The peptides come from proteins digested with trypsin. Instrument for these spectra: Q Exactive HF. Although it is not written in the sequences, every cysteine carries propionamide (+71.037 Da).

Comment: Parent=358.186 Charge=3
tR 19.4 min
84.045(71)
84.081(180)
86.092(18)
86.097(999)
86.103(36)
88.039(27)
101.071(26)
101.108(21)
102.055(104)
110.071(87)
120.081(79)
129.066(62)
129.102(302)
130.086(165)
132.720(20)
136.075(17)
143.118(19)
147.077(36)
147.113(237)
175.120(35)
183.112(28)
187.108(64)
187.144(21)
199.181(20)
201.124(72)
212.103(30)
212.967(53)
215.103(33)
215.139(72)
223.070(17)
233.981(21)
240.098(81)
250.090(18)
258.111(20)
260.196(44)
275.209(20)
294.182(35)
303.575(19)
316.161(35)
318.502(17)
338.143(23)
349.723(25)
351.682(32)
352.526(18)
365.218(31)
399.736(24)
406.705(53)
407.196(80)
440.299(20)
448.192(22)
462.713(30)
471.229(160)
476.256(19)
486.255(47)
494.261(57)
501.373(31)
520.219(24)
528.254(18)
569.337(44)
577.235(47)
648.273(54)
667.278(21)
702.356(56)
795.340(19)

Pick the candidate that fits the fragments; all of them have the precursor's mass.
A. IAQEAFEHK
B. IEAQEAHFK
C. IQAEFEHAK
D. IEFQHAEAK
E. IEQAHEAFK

It is E, IEQAHEAFK. Number of matched b and y ions: 2 for A, 3 for B, 2 for C, 1 for D and 8 for E.

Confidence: 0.99
Peak labels: 147.11 y1 | 294.18 y2 | 365.22 y3 | 183.11 y3 2+ | 494.26 y4 | 316.16 y5 2+ | 702.36 y6 | 351.68 y6 2+ | 129.10 y1-H2O | 130.09 y1-NH3 | 406.71 y7-H2O 2+ | 407.20 y7-NH3 2+ | 471.23 y8-H2O 2+ | 215.14 a2 | 338.14 internal AHE | 84.05 imm E-H2O | 84.08 imm K-NH3 | 86.10 imm L/I | 101.07 imm Q | 101.11 imm K | 102.06 imm E | 110.07 imm H | 120.08 imm F